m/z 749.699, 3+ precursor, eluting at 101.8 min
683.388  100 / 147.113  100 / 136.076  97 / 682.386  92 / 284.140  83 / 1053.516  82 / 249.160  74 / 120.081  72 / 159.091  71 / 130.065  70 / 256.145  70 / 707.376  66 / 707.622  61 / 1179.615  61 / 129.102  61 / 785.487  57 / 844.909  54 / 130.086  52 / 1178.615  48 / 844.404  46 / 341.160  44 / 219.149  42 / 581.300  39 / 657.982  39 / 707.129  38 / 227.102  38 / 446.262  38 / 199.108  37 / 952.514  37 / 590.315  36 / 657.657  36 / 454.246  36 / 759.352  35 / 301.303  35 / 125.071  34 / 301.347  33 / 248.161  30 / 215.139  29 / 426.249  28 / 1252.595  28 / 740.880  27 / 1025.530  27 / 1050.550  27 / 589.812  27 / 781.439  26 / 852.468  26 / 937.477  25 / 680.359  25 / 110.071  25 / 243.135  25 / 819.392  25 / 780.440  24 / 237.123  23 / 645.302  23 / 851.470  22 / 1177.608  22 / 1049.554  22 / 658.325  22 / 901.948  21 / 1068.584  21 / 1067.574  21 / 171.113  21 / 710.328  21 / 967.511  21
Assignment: LYPWGIVEVENQAHCDFVK (confidence 90%)
Elemental formula: C104H151N25O29S
Calculated monoisotopic mass: 2246.0830 Da
Backbone bonds with an ion: 5 of 18
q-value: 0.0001
Order not shown by the fragments: L1-W4, G5-I6, V7-E8, V9-Q12, A13-V18
Ions assigned:
683.388  100 "?" / 147.113  100 "y1" / 136.076  97 "imm Y" / 682.386  92 "?" / 284.140  83 "?" / 1053.516  82 "?" / 249.160  74 "a2" / 120.081  72 "imm F" / 159.091  71 "imm W" / 130.065  70 "?" / 256.145  70 "?" / 707.376  66 "?" / 707.622  61 "?" / 1179.615  61 "?" / 129.102  61 "y1-H2O" / 785.487  57 "?" / 844.909  54 "y15^2+ M+1" / 130.086  52 "y1-NH3" / 1178.615  48 "?" / 844.404  46 "y15^2+" / 341.160  44 "internal-PWG" / 219.149  42 "?" / 581.300  39 "?" / 657.982  39 "?" / 707.129  38 "?" / 227.102  38 "?" / 446.262  38 "?" / 199.108  37 "?" / 952.514  37 "?" / 590.315  36 "?" / 657.657  36 "?" / 454.246  36 "internal-PWGI" / 759.352  35 "y13^2+" / 301.303  35 "?" / 125.071  34 "?" / 301.347  33 "?" / 248.161  30 "?" / 215.139  29 "?" / 426.249  28 "?" / 1252.595  28 "?" / 740.880  27 "?" / 1025.530  27 "?" / 1050.550  27 "?" / 589.812  27 "?" / 781.439  26 "?" / 852.468  26 "?" / 937.477  25 "?" / 680.359  25 "?" / 110.071  25 "imm H" / 243.135  25 "?" / 819.392  25 "y7" / 780.440  24 "?" / 237.123  23 "?" / 645.302  23 "y11^2+" / 851.470  22 "?" / 1177.608  22 "?" / 1049.554  22 "?" / 658.325  22 "?" / 901.948  21 "?" / 1068.584  21 "?" / 1067.574  21 "?" / 171.113  21 "?" / 710.328  21 "?" / 967.511  21 "?"

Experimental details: The sample under study is from Mus musculus. Conditions of this sample: strain: C57BL/10J; extract: SDS lysate, MED FASP LysC and trypsin digest. Enzyme used for proteolysis: trypsin. Fragmentation by HCD; spectra measured on Q Exactive HF.